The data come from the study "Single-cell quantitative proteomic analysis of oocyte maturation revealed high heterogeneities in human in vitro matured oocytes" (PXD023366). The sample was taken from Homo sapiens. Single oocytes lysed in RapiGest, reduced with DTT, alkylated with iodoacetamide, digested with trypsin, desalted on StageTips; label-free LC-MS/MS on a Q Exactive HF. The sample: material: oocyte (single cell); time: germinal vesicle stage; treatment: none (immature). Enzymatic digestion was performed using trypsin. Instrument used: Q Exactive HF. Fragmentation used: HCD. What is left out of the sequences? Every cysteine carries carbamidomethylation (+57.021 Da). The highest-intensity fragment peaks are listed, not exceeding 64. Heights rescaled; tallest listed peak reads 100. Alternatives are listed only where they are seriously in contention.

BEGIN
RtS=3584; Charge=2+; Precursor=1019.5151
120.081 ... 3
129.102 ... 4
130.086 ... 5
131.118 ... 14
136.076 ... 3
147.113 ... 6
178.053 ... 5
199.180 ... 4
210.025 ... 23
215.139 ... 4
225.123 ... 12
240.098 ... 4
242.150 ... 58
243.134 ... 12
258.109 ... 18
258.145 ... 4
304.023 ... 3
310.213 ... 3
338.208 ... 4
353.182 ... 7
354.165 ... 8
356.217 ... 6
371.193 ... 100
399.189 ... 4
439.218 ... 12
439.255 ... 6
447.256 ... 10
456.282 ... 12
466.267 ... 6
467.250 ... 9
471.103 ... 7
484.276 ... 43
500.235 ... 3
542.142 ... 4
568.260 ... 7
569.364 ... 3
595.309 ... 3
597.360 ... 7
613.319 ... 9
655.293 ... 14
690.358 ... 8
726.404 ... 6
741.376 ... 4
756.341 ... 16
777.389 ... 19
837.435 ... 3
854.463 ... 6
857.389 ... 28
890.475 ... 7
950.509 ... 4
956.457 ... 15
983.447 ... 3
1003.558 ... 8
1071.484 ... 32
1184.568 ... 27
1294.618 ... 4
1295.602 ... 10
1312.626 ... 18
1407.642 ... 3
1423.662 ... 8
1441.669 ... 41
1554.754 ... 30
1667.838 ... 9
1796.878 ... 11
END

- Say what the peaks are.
  147.113 (y1); 439.218 (y3); 568.260 (y4); 655.293 (y5); 756.341 (y6); 857.389 (y7); 956.457 (y8); 1071.484 (y9); 1184.568 (y10); 1312.626 (y11); 1441.669 (y12); 1554.754 (y13); 1667.838 (y14); 1796.878 (y15); 242.150 (b2); 371.193 (b3); 484.276 (b4); 597.360 (b5); 726.404 (b6); 854.463 (b7); 129.102 (y1-H2O); 130.086 (y1-NH3); 258.145 (y2-H2O); 1294.618 (y11-H2O); 1295.602 (y11-NH3); 1423.662 (y12-H2O); 225.123 (b2-NH3); 353.182 (b3-H2O); 354.165 (b3-NH3); 466.267 (b4-H2O); 467.250 (b4-NH3); 837.435 (b7-NH3); 456.282 (a4); 569.364 (a5); 215.139 (internal EI-CO); 240.098 (internal QE-H2O); 243.134 (internal EI); 258.109 (internal QE); 338.208 (internal EII-H2O); 356.217 (internal EII); 136.076 (Imm-Y)

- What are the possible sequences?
  - IQEIIEQLDVTTSEYEK [very strong]

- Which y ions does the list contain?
  y1, y3, y4, y5, y6, y7, y8, y9, y10, y11, y12, y13, y14 and y15.

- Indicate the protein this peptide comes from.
  60 kDa heat shock protein, mitochondrial (HSPD1, P10809), residues 371 to 387.

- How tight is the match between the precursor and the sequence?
  The calculated m/z equals 1019.5150; accordingly, the error equals +0.1 ppm.